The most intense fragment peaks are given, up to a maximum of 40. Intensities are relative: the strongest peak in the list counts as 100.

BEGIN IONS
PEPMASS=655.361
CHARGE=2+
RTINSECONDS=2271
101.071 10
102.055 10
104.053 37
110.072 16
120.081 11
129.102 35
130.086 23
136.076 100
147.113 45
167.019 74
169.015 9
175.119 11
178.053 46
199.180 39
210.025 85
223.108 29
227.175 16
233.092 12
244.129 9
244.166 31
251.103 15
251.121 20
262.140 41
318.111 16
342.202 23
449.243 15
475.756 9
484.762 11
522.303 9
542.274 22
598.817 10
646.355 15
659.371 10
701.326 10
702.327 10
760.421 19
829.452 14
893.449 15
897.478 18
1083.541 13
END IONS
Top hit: LLDAHTVQAVDK (very strong)
Monoisotopic mass: 1308.7038 Da
Intensity explained: 41%
Backbone bonds with an ion: 8 of 11
Protein match: Thioredoxin-disulfide reductase (PLOB_00001732, A0ABN8Q396)
Protein's organism: Porites lobata
Measured neutral mass: 1308.707 Da
Residues whose order the peaks leave open: V7-V10
Ions assigned:
| m/z | ion |
|---|---|
| 147.113 | y1 |
| 262.140 | y2 |
| 659.371 | y6 |
| 760.421 | y7 |
| 897.478 | y8 |
| 449.243 | y8^2 |
| 484.762 | y9^2 |
| 1083.541 | y10 |
| 542.274 | y10^2 |
| 598.817 | y11^2 |
| 227.175 | b2 |
| 342.202 | b3 |
| 129.102 | y1-H2O |
| 130.086 | y1-NH3 |
| 244.129 | y2-H2O |
| 475.756 | y9-H2O^2 |
| 199.180 | a2 |
| 646.355 | prec-H2O^2 |
| 101.071 | immonium Q |
| 110.072 | immonium H |

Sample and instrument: Sample species: Porites lobata. Recorded for this sample: material: coral fragment; extract: host S9 post-mitochondrial protein fraction, tryptic digest. Peptides were produced with trypsin as the protease. For these measurements the instrument was Q Exactive and fragmentation was done by HCD.